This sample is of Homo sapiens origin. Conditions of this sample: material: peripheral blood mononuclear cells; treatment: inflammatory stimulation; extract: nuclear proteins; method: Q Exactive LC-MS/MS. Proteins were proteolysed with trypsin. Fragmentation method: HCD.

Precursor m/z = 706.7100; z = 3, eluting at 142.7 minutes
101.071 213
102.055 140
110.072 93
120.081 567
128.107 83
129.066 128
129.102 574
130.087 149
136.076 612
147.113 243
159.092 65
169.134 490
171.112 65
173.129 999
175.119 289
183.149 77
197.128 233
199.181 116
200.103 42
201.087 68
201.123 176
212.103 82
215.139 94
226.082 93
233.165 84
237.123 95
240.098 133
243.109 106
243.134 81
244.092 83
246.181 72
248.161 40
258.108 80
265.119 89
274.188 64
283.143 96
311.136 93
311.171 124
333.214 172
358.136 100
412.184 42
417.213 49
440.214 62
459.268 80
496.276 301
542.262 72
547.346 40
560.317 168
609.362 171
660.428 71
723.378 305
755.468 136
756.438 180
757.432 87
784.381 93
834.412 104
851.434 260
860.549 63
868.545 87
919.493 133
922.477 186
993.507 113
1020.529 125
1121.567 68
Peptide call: SIPVNEKDTLTYFIYSVK via the M+1 peak - 0.85
Modifications: none
Monoisotopic mass: 2116.1092 Da
Precursor neutral mass: 2117.108 Da (M+1 peak)
Matched peaks: 102.055 -> imm(E) | 120.081 -> imm(F) | 129.102 -> y1-H2O | 130.087 -> y1-NH3 | 136.076 -> imm(Y) | 147.113 -> y1 | 173.129 -> a2 | 201.123 -> b2 | 246.181 -> y2 | 311.171 -> int(PVN) | 333.214 -> y3 | 412.184 -> int(TYF) | 440.214 -> int(PVNE) | 496.276 -> y4 | 609.362 -> y5 | 919.493 -> y7